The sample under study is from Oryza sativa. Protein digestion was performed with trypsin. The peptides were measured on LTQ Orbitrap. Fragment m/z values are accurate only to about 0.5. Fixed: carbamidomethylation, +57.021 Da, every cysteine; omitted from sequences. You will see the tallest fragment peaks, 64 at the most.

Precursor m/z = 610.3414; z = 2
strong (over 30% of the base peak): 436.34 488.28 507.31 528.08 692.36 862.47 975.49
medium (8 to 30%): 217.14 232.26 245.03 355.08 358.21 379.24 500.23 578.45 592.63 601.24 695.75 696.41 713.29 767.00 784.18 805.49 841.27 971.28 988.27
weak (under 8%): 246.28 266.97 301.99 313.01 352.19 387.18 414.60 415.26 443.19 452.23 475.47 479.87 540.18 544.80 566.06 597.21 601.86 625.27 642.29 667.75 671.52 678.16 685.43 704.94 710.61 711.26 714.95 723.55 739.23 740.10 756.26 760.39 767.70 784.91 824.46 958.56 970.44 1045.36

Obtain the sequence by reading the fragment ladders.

With a charge of 2+, the precursor at m/z 610.3414 amounts to 1218.668 Da as a neutral molecule.

y series, C-terminal residue first, counted from water plus a proton (19.018):
y2 232.26: +213.24 = a gap that could be G + R, or N + V
y3 379.24: +146.98 = F
y4 436.34: +57.10 = G
y5 507.31: +70.97 = A
y6 578.45: +71.14 = A
y7 692.36: +113.91 = N
y8 805.49: +113.13 = L/I
y9 862.47: +56.98 = G
y10 975.49: +113.02 = L/I
From the last y ion to the intact peptide (MH+): 244.19 = a gap that could be D + E, or F + P, or L/I + M, or M(+15.99) + P

b series, reading in from the N-terminus, initial value a proton (1.007):
b2 245.03: +244.02 = a gap that could be D + E, or F + P, or L/I + M, or M(+15.99) + P
b3 358.21: +113.18 = L/I
b4 415.26: +57.05 = G
b5 528.08: +112.82 = L/I
b6 642.29: +114.21 = N
b7 713.29: +71.00 = A
b? 841.27: +127.98 = a gap that could be K/Q, or A + G
Remainder from the last b ion to MH+ minus water: 360.39 = an unassigned stretch

These singly charged ions give only part of the sequence: (244.02 Da)LGLNAAGF(213.24 Da). Mass does not tell L from I, so L stands for either.

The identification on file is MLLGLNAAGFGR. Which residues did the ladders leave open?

Gap 244.02 -> ML (244.125)
Gap 213.24 -> GR (213.123)
Calculated mass 1218.654 Da; observed 1218.668 Da.

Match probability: 99%
Labelled peaks: 217.14 a2 | 232.26 y2 | 245.03 b2 | 358.21 b3 | 379.24 y3 | 387.18 a4 | 415.26 b4 | 436.34 y4 | 488.28 y10²⁺ | 500.23 a5 | 507.31 y5 | 528.08 b5 | 544.80 y11²⁺ | 578.45 y6 | 601.24 prec-H2O²⁺ | 625.27 b6-NH3 | 642.29 b6 | 685.43 a7 | 692.36 y7 | 696.41 b7-NH3 | 713.29 b7 | 805.49 y8 | 824.46 b9-NH3 | 841.27 b9 | 862.47 y9 | 958.56 y10-NH3 | 970.44 b10-H2O | 975.49 y10